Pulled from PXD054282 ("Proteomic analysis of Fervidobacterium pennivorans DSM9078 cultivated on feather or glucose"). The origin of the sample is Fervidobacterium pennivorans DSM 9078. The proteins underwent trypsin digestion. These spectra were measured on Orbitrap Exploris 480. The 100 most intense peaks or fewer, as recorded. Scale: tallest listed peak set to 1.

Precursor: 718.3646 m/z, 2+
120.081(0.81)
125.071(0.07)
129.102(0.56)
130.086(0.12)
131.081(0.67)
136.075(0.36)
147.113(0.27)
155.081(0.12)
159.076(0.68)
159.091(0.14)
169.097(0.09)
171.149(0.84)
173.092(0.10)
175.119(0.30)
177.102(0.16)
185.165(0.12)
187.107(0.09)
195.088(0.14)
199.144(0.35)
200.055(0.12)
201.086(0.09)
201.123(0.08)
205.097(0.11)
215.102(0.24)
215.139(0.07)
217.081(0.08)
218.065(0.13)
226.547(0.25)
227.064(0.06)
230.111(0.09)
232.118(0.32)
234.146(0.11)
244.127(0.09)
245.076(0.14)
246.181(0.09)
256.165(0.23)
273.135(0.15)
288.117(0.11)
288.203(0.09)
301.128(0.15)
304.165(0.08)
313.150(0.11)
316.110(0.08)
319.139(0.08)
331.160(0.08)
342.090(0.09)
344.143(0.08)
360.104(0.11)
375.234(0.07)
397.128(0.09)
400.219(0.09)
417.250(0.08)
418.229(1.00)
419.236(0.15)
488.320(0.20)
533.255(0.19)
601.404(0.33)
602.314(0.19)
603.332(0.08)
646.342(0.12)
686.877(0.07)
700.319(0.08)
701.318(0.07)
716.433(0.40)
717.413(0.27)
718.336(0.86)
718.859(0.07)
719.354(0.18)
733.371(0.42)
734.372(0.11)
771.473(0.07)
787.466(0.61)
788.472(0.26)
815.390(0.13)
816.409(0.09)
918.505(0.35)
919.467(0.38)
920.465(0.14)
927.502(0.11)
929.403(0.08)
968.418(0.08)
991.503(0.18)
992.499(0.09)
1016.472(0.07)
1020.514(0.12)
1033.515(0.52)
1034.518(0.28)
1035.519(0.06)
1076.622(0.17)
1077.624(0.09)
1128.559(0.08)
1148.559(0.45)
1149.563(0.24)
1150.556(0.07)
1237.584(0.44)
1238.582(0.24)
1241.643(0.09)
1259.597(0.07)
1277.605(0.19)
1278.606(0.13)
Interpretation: GHLDVVPEGDIER (confidence 50%)
Ion assignments:
y1	175.119
y2	304.165
y3	417.250
y7	815.390
y10	1128.559
y11	1241.643
b2	195.088
y3-17	400.219
y6-18	700.319
b6-18	603.332
y6-18 M+1	701.318